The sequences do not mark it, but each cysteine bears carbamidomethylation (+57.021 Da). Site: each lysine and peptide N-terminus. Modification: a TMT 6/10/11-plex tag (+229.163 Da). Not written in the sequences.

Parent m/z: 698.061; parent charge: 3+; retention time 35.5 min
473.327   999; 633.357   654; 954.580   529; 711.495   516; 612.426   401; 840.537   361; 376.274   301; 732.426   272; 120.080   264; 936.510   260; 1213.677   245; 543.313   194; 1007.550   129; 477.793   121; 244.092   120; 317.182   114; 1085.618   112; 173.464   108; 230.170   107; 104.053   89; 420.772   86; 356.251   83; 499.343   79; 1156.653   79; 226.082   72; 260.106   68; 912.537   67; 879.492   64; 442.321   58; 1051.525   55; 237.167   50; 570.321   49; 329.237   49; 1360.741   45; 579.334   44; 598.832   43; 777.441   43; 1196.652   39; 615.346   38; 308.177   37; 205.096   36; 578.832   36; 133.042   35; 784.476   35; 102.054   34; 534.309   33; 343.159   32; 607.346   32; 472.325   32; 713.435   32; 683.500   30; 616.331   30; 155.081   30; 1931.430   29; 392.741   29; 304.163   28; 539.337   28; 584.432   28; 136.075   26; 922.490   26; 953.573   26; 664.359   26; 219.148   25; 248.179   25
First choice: VLGLVENMAGFVCPK
Certainty: 0.99
Modifications: only the fixed ones | Chemical formula: C89[13C]8H160N20[15N]2O24S2 | Calculated mass: 2091.1626 Da | Bonds covered: 14 of 14 | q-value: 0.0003 | Species: Chaetomium thermophilum | Observed mass: 2091.161 Da
Peak assignments:
376.274 → y1
473.327 → y2
237.167 → y2^2
633.357 → y3
317.182 → y3^2
732.426 → y4
879.492 → y5
936.510 → y6
1007.550 → y7
329.237 → b1
442.321 → b2
499.343 → b3
612.426 → b4
711.495 → b5
840.537 → b6
954.580 → b7
1085.618 → b8
1156.653 → b9
1213.677 → b10
1360.741 → b11
615.346 → y3-H2O
616.331 → y3-NH3
1196.652 → b10-NH3
584.432 → a4
683.500 → a5
205.096 → internal GF
226.082 → internal EN-H2O
244.092 → internal EN
260.106 → internal VC
304.163 → internal GFV
343.159 → internal VEN
102.054 → imm E
104.053 → imm M
120.080 → imm F
133.042 → imm C(cam)
230.170 → whole tag

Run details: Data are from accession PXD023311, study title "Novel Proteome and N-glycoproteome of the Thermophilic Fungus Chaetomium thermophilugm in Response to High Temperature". The origin of the sample is Thermochaetoides thermophila. Recorded for this sample: strain: CGMCC 3.17990; material: mycelium; medium: CCM medium; time: 3 days growth; temperature: 30, 50 and 55 °C mixed in one TMT set; fraction: 11. Proteolytic enzyme: trypsin. Instrument: Q Exactive Plus, HCD.